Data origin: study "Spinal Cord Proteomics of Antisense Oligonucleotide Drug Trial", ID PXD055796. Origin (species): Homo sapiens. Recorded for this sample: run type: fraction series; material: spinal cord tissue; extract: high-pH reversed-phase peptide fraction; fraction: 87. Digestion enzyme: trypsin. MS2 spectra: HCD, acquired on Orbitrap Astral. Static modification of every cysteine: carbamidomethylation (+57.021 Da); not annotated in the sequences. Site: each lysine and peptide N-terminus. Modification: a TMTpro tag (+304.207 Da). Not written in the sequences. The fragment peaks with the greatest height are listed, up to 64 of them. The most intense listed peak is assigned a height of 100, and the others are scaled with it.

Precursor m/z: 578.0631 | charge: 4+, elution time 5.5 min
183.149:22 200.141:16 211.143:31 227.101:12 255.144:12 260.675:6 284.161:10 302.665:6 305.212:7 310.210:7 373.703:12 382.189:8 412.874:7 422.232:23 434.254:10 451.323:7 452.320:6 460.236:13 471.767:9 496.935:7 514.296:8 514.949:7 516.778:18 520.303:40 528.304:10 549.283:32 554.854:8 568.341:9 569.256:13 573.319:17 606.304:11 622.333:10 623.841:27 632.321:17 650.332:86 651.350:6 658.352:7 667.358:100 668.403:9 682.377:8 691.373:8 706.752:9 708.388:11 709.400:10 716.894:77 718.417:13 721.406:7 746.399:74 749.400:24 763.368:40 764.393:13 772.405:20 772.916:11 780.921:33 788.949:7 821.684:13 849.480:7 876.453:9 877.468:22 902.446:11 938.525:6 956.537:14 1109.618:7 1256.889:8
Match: EDTVQVSTLLRPPHCPR
ID confidence: 99%
Molecular formula: C93[13C]7H166N28[15N]2O30S | Theoretical neutral mass: 2308.2282 Da | Explained intensity: 55% | Bonds covered: 12 of 16 | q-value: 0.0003 | Order not fixed by the main ion series: H14-R17
Labelled peaks:
183.149 22 n/a
200.141 16 n/a
211.143 31 n/a
227.101 12 n/a
255.144 12 y2-NH3
260.675 6 n/a
284.161 10 n/a
302.665 6 n/a
305.212 7 whole tag
310.210 7 n/a
373.703 12 n/a
382.189 8 y6^2
412.874 7 n/a
422.232 23 n/a
434.254 10 b1
451.323 7 n/a
452.320 6 n/a
460.236 13 y7^2
471.767 9 n/a
496.935 7 n/a
514.296 8 n/a
514.949 7 n/a
516.778 18 y8^2
520.303 40 n/a
528.304 10 n/a
549.283 32 b2
554.854 8 n/a
568.341 9 n/a
569.256 13 y4
573.319 17 y9^2
606.304 11 n/a
622.333 10 a3
623.841 27 y10^2
632.321 17 b3-H2O
650.332 86 b3
651.350 6 n/a
658.352 7 y11-H2O^2
667.358 100 y11^2
668.403 9 n/a
682.377 8 n/a
691.373 8 n/a
706.752 9 n/a
708.388 11 y12-NH3^2
709.400 10 n/a
716.894 77 y12^2
718.417 13 n/a
721.406 7 a4
746.399 74 n/a
749.400 24 b4
763.368 40 y6
764.393 13 n/a
772.405 20 y13-NH3^2
772.916 11 n/a
780.921 33 y13^2
788.949 7 n/a
821.684 13 n/a
849.480 7 n/a
876.453 9 n/a
877.468 22 b5
902.446 11 y7-NH3
938.525 6 n/a
956.537 14 n/a
1109.618 7 n/a
1256.889 8 n/a